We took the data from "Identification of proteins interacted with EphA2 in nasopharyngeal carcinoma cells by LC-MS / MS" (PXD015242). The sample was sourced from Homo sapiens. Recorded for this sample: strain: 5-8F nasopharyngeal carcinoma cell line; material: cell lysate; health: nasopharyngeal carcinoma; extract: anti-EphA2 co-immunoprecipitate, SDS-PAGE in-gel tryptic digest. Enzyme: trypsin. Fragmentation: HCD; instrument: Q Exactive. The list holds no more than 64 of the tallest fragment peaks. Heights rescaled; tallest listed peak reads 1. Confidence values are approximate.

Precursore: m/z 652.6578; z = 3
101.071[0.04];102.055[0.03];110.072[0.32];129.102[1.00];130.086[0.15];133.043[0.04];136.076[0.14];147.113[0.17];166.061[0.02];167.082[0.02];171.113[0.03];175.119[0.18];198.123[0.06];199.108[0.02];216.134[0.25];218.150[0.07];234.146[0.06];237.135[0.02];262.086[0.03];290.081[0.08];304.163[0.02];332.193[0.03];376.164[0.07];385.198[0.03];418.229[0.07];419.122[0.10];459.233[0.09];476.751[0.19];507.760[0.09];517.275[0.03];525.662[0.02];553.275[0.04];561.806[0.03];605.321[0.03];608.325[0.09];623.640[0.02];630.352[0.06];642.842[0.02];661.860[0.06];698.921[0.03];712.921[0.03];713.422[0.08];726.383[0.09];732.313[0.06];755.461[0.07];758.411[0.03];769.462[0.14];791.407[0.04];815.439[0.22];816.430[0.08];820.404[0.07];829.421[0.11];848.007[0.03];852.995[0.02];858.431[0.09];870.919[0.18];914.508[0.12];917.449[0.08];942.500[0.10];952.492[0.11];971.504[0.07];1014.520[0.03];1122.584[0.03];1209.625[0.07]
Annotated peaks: 175.119 -> y1 | 517.275 -> y4 | 630.352 -> y5 | 758.411 -> y6 | 815.439 -> y7 | 952.492 -> y8 | 476.751 -> y8++ | 1122.584 -> y10 | 561.806 -> y10++ | 1209.625 -> y11 | 605.321 -> y11++ | 661.860 -> y12++ | 726.383 -> y13++ | 870.919 -> y15++ | 216.134 -> b2 | 376.164 -> b3 | 198.123 -> b2-H2O | 199.108 -> b2-NH3 | 419.122 -> int C[Carbamidomethyl]EE | 101.071 -> immonium Q | 102.055 -> immonium E | 110.072 -> immonium H | 133.043 -> immonium C(cam)
Assignment: SKC[Carbamidomethyl]EELSGLHGQLQE[Methyl]AR - 85%
Formula: C80H134N26O29S; Precursor mass error: -0.8 ppm; Cleavages seen: 12 of 16; Measured neutral mass: 1954.952 Da